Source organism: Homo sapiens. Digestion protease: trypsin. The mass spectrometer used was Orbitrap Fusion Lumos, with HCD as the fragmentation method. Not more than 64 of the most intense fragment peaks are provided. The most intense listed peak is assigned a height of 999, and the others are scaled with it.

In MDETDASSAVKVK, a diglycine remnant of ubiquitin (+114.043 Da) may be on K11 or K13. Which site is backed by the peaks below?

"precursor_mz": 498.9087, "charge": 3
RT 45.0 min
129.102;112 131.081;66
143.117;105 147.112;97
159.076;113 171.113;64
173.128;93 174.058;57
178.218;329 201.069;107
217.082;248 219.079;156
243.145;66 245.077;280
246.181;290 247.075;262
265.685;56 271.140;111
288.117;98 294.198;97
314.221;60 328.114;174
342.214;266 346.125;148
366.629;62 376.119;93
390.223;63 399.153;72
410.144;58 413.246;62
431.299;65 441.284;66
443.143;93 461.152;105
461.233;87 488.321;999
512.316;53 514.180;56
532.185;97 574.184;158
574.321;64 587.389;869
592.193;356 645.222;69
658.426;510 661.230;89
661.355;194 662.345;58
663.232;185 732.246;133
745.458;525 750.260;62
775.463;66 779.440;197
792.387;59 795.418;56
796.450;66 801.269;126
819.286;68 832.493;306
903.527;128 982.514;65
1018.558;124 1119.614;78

The site of modification is K11; the peptide is MDETDASSAVK(+114.04)VK. The signal assigned to y1 at 147.112 and y2 at 246.181 is compatible with K11 and not with K13.

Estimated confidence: very strong
Peak identities:
147.112	y1
246.181	y2
488.321	y3
587.389	y4
294.198	y4++
658.426	y5
745.458	y6
832.493	y7
903.527	y8
1018.558	y9
1119.614	y10
247.075	b2
376.119	b3
592.193	b5
663.232	b6
750.260	b7
129.102	y1-H2O
574.184	b5-H2O
645.222	b6-H2O
732.246	b7-H2O
819.286	b8-H2O
219.079	a2
131.081	internal AS-CO
143.117	internal AV-CO
159.076	internal AS
171.113	internal AV
217.082	internal TD
245.077	internal DE
288.117	internal TDA
314.221	internal VK(+114.04)-CO
328.114	internal DET-H2O
342.214	internal VK(+114.04)
346.125	internal DET
441.284	internal VK(+114.04)V
461.152	internal DETD
512.316	internal AVK(+114.04)V